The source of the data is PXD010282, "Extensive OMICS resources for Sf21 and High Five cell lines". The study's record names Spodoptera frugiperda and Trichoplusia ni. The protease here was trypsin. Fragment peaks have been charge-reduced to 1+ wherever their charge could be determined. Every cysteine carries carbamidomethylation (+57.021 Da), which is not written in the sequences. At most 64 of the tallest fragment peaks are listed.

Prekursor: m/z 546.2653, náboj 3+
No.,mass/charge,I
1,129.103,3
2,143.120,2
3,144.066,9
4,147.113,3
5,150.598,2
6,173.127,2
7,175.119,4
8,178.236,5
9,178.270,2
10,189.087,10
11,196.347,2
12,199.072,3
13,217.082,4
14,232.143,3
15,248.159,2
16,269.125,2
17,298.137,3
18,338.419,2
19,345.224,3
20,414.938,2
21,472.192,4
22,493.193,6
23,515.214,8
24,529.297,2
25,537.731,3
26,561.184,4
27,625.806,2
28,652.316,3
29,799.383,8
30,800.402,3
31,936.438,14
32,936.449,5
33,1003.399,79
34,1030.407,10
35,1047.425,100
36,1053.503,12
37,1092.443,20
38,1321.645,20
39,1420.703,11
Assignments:
- 147.113: y1
- 248.159: y2
- 799.383: y7
- 936.438: y8
- 625.806: y11²⁺
- 1321.645: y12
- 1420.703: y13
- 217.082: b2
- 129.103: y1-H2O
- 652.316: y12-H2O²⁺
- 199.072: b2-H2O
- 298.137: b3-H2O
- 189.087: a2
Ranking:
1. DTVANTVHSTFDTTK - 0.99
PTMs: none
Molecular formula: C69H109N19O27
Calculated monoisotopic mass: 1635.7740 Da
Cleavages seen: 7 of 14
Protein match: Perilipin-4-like isoform X1 (LOC113502218, A0A7E5WFK9)
Taxon: Trichoplusia ni
Residues the ladder does not order: D1-T2, N5-V7, S9-T13